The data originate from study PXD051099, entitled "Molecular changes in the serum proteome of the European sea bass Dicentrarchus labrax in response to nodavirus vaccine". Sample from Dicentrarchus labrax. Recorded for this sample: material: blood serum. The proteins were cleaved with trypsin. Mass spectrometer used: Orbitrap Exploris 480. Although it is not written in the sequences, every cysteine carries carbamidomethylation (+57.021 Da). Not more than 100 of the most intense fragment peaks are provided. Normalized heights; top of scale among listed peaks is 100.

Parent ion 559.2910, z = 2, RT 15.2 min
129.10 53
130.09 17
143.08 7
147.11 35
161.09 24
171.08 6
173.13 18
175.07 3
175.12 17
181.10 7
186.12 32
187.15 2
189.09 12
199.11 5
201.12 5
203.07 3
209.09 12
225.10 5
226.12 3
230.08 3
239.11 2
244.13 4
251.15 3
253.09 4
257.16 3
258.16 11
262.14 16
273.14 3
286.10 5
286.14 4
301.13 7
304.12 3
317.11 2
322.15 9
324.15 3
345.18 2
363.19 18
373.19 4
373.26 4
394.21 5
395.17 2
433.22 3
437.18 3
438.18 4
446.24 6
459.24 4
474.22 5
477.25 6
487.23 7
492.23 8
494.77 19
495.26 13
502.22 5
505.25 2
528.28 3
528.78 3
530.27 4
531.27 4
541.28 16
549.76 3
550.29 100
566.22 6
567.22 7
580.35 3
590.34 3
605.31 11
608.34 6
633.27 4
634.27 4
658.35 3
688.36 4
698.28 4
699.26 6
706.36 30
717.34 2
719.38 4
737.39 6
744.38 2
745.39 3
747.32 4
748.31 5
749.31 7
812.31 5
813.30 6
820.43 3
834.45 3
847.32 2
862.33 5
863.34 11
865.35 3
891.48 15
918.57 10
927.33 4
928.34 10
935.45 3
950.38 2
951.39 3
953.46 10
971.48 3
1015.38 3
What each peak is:
precursor-H2O++: 550.29
y1-H2O: 129.10
y1: 147.11
int GK: 186.12
y6: 706.36
y9++: 494.77
y3: 363.19
y1-NH3: 130.09
y2: 262.14
y8: 891.48
b5-H2O: 495.26
b2-H2O: 209.09
y5: 605.31
b9-H2O: 953.46
y4: 492.23
b7-H2O: 737.39
y8++: 446.24
b6-H2O: 608.34
a2: 199.11
y4-H2O: 474.22
b4-H2O: 394.21
y6-H2O: 688.36
y2-H2O: 244.13
b9: 971.48
y7: 834.45
y3-H2O: 345.18
Assignment: EPGKTLETDK
ID confidence: 99%
Not ruled out: none found
Modifications: none
Explained intensity: 53%
Bonds covered: 9 of 9
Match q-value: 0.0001
Source protein: Alpha-2-macroglobulin (LOC127362165, A0A8P4G730)
Protein positions: 619-628
Organism: Dicentrarchus labrax
Precursor neutral mass: 1116.567 Da
Order not fixed by the main ion series: none